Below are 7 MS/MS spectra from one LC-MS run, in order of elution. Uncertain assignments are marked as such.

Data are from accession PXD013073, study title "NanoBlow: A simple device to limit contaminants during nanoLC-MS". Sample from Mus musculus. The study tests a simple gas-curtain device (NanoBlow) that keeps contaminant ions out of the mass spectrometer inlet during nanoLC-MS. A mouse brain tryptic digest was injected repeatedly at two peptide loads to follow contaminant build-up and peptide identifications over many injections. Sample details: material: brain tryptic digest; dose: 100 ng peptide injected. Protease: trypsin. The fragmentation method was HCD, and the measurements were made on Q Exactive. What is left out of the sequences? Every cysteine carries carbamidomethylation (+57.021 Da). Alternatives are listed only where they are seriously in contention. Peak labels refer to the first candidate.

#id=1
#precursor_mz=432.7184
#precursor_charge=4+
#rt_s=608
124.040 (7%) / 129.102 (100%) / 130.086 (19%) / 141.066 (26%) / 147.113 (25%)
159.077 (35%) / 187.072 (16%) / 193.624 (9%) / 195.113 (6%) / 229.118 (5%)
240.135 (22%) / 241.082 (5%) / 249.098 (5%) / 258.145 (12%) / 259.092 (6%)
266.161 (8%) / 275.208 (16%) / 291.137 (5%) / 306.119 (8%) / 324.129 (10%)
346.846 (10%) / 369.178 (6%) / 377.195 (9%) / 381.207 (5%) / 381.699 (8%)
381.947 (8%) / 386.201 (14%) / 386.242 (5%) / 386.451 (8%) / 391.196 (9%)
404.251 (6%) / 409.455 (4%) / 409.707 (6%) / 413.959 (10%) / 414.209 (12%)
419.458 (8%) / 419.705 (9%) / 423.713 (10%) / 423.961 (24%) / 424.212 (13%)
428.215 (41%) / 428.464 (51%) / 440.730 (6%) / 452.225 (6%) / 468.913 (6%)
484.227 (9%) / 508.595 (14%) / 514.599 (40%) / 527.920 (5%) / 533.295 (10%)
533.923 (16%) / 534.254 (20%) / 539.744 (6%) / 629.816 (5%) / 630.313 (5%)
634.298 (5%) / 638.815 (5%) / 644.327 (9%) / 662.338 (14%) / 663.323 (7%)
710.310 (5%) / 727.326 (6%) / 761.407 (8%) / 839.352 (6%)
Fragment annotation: {"y1 +K": 147.113, "y4 +KEE": 533.295, "y5 +E": 662.338, "y6 +V": 761.407, "y6^2": 381.207, "b2 +LD": 229.118, "y1-H2O": 129.102, "y1-NH3": 130.086, "y2-H2O": 258.145, "y5-H2O": 644.327, "precursor-H2O^4": 428.215, "precursor-NH3^4": 428.464}
Ranking:
* LDDYFIAEVEKEEK	90%
Elemental formula: C78H118N16O28; Theoretical neutral mass: 1726.8301 Da; Observed mass: 1726.844 Da

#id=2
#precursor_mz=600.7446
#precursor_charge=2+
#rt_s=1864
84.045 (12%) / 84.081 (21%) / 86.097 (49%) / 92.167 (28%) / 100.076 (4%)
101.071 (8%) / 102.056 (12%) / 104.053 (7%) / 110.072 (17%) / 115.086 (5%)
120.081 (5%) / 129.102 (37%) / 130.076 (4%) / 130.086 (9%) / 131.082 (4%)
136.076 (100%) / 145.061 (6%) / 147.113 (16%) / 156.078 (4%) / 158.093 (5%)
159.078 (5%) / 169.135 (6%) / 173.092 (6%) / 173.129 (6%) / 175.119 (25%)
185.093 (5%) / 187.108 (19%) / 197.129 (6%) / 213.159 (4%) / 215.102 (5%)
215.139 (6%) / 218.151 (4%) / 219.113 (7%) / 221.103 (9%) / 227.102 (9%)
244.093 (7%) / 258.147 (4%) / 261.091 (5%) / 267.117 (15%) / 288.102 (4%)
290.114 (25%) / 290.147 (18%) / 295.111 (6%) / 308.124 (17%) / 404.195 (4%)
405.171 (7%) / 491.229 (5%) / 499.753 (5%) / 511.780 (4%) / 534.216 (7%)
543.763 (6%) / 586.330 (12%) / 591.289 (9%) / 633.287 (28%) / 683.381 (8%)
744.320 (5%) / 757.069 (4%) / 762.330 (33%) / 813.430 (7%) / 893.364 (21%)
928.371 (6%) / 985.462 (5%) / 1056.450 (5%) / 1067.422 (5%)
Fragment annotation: {"y1 +R": 175.119, "y2 +N(deam)": 290.147, "y3 +D": 405.171, "y4 +E": 534.216, "y5 +V": 633.287, "y6 +E": 762.330, "y7 +M": 893.364, "b2 +GS": 145.061, "b3 +Y": 308.124, "y1-NH3": 158.093, "y6-H2O": 744.320, "b3-H2O": 290.114, "int. ME": 261.091, "int. YM-CO": 267.117, "int. YM": 295.111, "immonium E-H2O": 84.045, "immonium E": 102.056, "immonium M": 104.053, "immonium Y": 136.076}
Ranking:
* GSYMEVEDN(deam)R	99%
Elemental formula: C48H73N13O21S; Theoretical neutral mass: 1199.4765 Da; Observed mass: 1199.475 Da

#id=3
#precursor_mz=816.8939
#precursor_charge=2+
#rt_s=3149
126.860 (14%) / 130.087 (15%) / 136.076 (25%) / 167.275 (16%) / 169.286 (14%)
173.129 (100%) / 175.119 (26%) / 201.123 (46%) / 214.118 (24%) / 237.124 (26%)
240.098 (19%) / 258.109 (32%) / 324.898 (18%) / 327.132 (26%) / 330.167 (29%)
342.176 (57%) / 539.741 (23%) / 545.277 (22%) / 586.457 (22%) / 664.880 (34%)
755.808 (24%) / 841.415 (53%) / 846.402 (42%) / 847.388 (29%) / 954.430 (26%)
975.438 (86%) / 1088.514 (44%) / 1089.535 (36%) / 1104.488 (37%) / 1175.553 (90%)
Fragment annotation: {"y1 +R": 175.119, "y7": 846.402, "y8 +E": 975.438, "y9 +I": 1088.514, "y10 +S": 1175.553, "b2 +SI": 201.123, "b3 +E": 330.167, "a2": 173.129, "int. EQ-H2O": 240.098, "int. EQ": 258.109}
Ranking:
* SIEQSIEQEEGLN(deam)R	60%
* SIEQSIEQ(deam)EEGLNR	35%
The fragments leave the site open.
Observed mass: 1631.773 Da

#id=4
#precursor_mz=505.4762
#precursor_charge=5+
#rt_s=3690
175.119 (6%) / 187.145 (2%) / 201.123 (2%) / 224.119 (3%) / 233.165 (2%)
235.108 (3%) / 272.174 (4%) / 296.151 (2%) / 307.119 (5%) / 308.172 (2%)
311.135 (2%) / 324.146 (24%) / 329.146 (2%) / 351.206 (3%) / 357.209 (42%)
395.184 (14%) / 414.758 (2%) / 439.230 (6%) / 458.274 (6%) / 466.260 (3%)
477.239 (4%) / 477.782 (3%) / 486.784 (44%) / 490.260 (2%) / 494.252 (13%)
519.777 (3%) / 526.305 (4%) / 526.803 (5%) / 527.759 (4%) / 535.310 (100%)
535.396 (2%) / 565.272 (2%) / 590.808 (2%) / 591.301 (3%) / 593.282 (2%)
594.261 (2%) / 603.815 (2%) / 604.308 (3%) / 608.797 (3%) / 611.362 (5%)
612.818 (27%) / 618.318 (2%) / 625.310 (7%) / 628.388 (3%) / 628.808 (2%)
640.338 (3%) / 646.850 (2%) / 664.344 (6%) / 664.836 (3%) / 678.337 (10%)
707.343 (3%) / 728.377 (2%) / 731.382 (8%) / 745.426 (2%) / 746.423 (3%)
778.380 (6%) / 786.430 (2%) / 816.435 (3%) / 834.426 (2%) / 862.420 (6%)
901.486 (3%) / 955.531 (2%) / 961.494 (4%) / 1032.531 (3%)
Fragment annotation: {"y1 +R": 175.119, "y2 +P": 272.174, "y5 +SLR": 628.388, "y7^2 +SI": 414.758, "y8^2 +S": 458.274, "y9^2 +G": 486.784, "y10^2 +P": 535.310, "y10^3": 357.209, "b2 +WH": 324.146, "b3 +A": 395.184, "b4 +V": 494.252, "b5 +P": 591.301, "b5^2": 296.151, "b8^2 +PQH": 477.239, "b9^2 +T": 527.759, "b11^2 +LG": 612.818, "b12^2 +M": 678.337, "y5-NH3": 611.362, "y9-NH3": 955.531, "y9-H2O^2": 477.782, "y10-H2O^2": 526.305, "y10-NH3^2": 526.803, "b11-H2O^2": 603.815, "b11-NH3^2": 604.308, "a4": 466.260, "int. SI": 201.123, "int. HAV": 308.172, "int. PGSS": 329.146}
Ranking:
* WHAVPPQHTLGMVPGSSISLRPR	99%
Elemental formula: C113H179N35O29S; Theoretical neutral mass: 2522.3329 Da; Observed mass: 2522.345 Da

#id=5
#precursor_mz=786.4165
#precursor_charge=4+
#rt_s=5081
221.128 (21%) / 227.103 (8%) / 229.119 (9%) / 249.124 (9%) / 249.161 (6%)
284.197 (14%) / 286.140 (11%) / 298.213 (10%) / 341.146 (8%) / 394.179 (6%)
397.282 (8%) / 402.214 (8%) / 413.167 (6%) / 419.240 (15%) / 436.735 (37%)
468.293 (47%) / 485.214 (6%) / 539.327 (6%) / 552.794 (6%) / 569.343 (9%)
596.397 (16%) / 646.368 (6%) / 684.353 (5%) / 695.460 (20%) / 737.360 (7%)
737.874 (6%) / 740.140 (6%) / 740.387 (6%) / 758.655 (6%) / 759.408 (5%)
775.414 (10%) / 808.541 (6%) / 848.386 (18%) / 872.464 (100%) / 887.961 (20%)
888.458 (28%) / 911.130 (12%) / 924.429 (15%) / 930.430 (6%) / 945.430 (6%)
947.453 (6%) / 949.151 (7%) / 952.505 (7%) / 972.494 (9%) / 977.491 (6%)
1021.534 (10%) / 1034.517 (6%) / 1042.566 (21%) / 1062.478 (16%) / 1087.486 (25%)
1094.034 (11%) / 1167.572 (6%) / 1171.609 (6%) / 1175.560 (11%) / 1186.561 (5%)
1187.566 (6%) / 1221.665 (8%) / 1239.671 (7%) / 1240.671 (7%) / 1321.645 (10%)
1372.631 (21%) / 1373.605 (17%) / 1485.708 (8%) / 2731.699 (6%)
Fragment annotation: {"y4": 468.293, "y6 +VK": 695.460, "y7 +I": 808.541, "y15^2": 887.961, "y23^3": 911.130, "y25^4 +IL": 740.140, "b3 +IAI": 298.213, "b11": 1239.671, "b19^2": 1094.034, "b20^2 +F": 1167.572, "b11-H2O": 1221.665, "int. PEDA": 413.167, "y25^4 13C": 740.387, "y15^2 13C": 888.458, "b11 13C": 1240.671}
Ranking:
* IAILHENFTTVKPEDAYEDFIVKPPVR with an M+1 precursor	60%
* something else	40%
Observed mass: 3141.637 Da (M+1 peak)

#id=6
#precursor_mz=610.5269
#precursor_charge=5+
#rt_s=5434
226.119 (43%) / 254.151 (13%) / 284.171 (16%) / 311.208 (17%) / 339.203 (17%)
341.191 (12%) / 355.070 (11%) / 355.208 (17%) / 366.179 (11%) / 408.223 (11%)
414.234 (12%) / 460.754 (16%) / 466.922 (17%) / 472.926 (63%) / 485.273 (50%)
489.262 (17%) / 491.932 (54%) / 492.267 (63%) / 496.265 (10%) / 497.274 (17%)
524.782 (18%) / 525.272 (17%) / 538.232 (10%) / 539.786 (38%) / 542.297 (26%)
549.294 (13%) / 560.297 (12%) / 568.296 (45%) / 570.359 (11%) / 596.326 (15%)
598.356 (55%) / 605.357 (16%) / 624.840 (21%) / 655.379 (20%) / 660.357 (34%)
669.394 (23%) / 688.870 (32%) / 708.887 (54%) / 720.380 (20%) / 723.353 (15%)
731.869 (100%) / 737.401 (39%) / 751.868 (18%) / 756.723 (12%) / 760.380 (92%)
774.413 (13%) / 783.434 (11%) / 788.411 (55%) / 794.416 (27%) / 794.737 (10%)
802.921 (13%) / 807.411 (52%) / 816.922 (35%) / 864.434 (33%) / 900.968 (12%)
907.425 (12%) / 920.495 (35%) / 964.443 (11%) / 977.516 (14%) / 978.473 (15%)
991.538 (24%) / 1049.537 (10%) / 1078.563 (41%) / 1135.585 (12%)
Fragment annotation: no assignments
Ranking: unknown
Observed mass: 3047.598 Da

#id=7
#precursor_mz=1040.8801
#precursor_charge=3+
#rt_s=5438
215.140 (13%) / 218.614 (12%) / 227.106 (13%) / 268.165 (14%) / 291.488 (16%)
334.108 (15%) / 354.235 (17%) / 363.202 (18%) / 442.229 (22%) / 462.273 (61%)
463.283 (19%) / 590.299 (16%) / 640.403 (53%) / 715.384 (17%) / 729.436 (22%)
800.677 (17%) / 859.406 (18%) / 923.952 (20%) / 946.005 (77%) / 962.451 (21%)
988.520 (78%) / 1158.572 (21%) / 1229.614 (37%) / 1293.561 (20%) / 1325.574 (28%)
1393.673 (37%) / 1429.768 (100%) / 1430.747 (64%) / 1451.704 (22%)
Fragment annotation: {"y9": 988.520, "y14": 1429.768, "y14^2": 715.384, "y19^2": 946.005, "b11": 962.451, "b13 +PV": 1158.572, "b14 +A": 1229.614, "b5-H2O": 442.229, "int. PVAPP": 462.273}
Ranking:
* LSTTGSSDGGVPVAPPPAVPSSGLPASVMTNIR with an M+1 precursor	60%
* something else	40%
Observed mass: 3119.618 Da (M+1 peak)